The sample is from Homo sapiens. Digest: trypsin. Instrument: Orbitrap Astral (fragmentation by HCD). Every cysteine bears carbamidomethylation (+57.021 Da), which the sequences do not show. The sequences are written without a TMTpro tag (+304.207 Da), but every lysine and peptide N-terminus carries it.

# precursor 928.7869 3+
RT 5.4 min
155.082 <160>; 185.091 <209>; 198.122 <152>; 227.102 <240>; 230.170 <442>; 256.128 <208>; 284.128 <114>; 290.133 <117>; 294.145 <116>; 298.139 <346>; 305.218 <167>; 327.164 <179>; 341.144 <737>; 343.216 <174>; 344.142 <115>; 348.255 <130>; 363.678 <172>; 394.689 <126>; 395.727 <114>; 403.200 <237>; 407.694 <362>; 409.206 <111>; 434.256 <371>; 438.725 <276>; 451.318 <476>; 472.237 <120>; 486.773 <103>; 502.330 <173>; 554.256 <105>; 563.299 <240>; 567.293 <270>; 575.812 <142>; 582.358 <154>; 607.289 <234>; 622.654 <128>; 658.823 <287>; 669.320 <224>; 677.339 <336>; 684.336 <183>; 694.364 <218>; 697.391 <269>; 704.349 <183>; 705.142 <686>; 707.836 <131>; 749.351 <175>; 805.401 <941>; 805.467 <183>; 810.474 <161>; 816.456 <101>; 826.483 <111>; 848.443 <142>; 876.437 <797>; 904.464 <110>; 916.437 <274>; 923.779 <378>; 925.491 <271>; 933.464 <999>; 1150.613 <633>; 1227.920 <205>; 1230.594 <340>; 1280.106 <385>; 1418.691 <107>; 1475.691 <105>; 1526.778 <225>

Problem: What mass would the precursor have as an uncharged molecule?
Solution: 2783.339 Da, found by subtracting 1.00728 from the m/z and multiplying the difference by 3.

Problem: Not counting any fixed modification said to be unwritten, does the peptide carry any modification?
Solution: The answer is no.

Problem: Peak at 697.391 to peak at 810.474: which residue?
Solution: The step is 113.083; leucine or isoleucine (L/I) has residue mass 113.084 and matches it.

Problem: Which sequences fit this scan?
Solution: {"EENQAGPEATTSDPQDLDMK": "99%"}

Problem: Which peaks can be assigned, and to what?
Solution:
| m/z | ion |
|---|---|
| 155.08 | int(GP) |
| 227.10 | int(PE) |
| 290.13 | int(TTS) |
| 298.14 | int(PEA) |
| 341.14 | int(DPQ) |
| 344.14 | int(DLD) |
| 434.26 | b1 |
| 451.32 | y1 |
| 563.30 | b2 |
| 567.29 | y7-NH3++ |
| 575.81 | y7++ |
| 582.36 | y2 |
| 677.34 | b3 |
| 697.39 | y3 |
| 805.40 | b4 |
| 810.47 | y4 |
| 848.44 | a5 |
| 876.44 | b5 |
| 916.44 | b6-NH3 |
| 925.49 | y5 |
| 933.46 | b6 |
| 1150.61 | y7 |
| 1230.59 | b9 |

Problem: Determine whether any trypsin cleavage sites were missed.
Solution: No site was missed.

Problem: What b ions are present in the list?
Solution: b1, b2, b3, b4, b5, b6 and b9.

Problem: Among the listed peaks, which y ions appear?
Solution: y1, y2, y3, y4, y5 and y7.

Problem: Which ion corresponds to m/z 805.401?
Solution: The peak at m/z 805.401 is assigned to b4, which represents the first 4 residues (EENQ), charge 1+.